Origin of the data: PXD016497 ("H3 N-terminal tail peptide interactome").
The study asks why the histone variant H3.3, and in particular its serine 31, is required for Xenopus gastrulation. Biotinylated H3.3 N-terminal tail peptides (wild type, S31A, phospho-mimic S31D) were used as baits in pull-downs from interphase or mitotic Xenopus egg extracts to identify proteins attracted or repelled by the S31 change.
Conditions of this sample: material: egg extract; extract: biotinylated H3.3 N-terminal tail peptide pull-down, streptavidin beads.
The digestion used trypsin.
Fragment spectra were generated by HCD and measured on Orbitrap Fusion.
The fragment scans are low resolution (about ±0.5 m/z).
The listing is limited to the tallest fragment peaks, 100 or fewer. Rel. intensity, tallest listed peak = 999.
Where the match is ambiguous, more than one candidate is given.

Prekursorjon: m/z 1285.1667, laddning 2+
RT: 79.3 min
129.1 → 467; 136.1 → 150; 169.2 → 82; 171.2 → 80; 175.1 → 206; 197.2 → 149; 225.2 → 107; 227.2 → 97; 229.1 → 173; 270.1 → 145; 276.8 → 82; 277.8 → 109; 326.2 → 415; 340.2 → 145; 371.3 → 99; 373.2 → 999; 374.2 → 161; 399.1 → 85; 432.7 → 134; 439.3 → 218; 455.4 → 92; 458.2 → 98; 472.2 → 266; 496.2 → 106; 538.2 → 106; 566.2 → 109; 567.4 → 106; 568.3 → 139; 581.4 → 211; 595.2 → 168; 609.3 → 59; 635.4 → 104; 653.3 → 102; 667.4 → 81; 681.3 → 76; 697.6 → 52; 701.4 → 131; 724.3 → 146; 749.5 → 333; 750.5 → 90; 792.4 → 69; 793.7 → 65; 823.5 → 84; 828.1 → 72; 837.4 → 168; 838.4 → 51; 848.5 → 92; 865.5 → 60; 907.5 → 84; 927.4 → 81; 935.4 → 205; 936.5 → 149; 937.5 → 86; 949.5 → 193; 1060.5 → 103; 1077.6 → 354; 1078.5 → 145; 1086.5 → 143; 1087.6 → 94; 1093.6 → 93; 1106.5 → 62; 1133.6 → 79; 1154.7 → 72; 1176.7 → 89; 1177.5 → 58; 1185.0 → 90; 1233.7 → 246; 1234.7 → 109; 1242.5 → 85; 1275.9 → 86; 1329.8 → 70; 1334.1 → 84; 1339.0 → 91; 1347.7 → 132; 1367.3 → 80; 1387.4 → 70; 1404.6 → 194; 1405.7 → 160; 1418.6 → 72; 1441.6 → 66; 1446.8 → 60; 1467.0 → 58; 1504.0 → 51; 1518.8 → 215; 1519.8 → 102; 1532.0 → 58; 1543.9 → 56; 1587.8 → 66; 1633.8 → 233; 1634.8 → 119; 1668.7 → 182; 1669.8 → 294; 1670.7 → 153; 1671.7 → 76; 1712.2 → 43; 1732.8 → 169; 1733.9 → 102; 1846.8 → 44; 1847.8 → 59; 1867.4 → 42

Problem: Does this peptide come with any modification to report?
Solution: No modification to report.

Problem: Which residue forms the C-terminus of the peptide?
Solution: Arginine (R).

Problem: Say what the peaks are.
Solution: 175.1 -> y1 +R, 373.2 -> y3 +PT, 472.2 -> y4 +V, 635.4 -> y5 +Y, 749.5 -> y6 +N, 848.5 -> y7 +V, 949.5 -> y8 +T, 1077.6 -> y9 +Q, 1176.7 -> y10 +V, 1233.7 -> y11 +G, 1347.7 -> y12 +N, 1404.6 -> y13 +G, 1518.8 -> y14 +N, 1633.8 -> y15 +D, 1732.8 -> y16 +V, 171.2 -> b2 +GI, 270.1 -> b3 +V, 399.1 -> b4 +E, 496.2 -> b5 +P, 595.2 -> b6 +V, 724.3 -> b7 +E, 837.4 -> b8 +I, 936.5 -> b9 +V, 1060.5 -> y9-NH3, 1329.8 -> y12-H2O, 371.3 -> a4, 136.1 -> Y immonium, 374.2 -> y3 13C, 750.5 -> y6 13C, 838.4 -> b8 13C, 937.5 -> b9 13C, 1078.5 -> y9 13C, 1177.5 -> y10 13C, 1234.7 -> y11 13C, 1405.7 -> y13 13C, 1519.8 -> y14 13C, 1634.8 -> y15 13C, 1733.9 -> y16 13C

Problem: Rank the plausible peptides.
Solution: GIVEPVEIVDNGNGVQTVNYVPTR
Confidence: 0.99
Close rivals: none

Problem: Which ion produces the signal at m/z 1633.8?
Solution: It is y15 at m/z 1633.8: the last 15 residues (DNGNGVQTVNYVPTR), charge 1+.

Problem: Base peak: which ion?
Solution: The peak at m/z 373.2 is y3: the last 3 residues (PTR), charge 1+.

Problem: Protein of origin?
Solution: Filamin-A isoform X1 (LOC108699999, A0A8J1LP05), residues 1491 to 1514 (other genes whose proteins hold it: 1).

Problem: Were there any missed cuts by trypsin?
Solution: Missed cleavages: none.